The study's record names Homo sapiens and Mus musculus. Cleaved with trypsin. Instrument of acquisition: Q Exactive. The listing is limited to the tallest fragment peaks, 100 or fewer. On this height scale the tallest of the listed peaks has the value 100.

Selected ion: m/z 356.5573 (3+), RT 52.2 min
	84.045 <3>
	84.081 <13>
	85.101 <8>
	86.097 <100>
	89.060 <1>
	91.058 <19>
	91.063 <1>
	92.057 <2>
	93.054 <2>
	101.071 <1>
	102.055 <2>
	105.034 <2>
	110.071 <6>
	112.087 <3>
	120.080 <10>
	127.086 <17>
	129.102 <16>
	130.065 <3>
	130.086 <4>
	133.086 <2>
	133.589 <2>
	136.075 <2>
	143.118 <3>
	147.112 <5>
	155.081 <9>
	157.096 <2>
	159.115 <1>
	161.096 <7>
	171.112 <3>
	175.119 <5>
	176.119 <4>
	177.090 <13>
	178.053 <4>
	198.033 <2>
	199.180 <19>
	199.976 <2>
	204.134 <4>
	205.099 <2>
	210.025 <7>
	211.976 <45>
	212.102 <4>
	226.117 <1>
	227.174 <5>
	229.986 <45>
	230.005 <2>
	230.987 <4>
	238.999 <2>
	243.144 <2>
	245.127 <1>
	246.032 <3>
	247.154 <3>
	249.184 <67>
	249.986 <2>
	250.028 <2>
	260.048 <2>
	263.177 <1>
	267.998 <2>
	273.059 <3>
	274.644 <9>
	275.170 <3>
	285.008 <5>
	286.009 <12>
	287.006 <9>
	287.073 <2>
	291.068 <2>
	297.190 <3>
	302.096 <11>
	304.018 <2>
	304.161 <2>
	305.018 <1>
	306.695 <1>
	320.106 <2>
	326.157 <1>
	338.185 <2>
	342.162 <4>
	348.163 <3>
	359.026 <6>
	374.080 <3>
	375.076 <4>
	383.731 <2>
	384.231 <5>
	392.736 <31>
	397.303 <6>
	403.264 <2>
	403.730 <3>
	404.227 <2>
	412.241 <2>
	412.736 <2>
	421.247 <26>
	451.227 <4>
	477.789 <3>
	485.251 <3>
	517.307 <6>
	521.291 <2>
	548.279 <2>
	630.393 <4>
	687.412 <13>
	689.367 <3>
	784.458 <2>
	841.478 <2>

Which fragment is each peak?
86.097  L/I immonium
392.736  y8++
421.247  y9++
199.180  a2+
129.102  y1-H2O+
687.412  y7+
84.081  K-NH3 immonium
517.307  y5+
227.174  b2+
147.112  y1+
204.134  y2+
130.086  y1-NH3+
212.102  int(GPG)
630.393  y6+
275.170  y3+
477.789  y10++
784.458  y8+
841.478  y9+
412.736  y9-NH3++
403.264  y4+

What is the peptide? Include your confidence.
ILGPGLNKAGK, 99%

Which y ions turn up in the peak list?
y1, y2, y3, y4, y5, y6, y7, y8, y9 and y10.

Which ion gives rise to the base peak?
You are looking at L/I immonium at m/z 86.097, which corresponds to the immonium ion of leucine or isoleucine.

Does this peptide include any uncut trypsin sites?
The enzyme failed to cut after K8, giving a count of 1.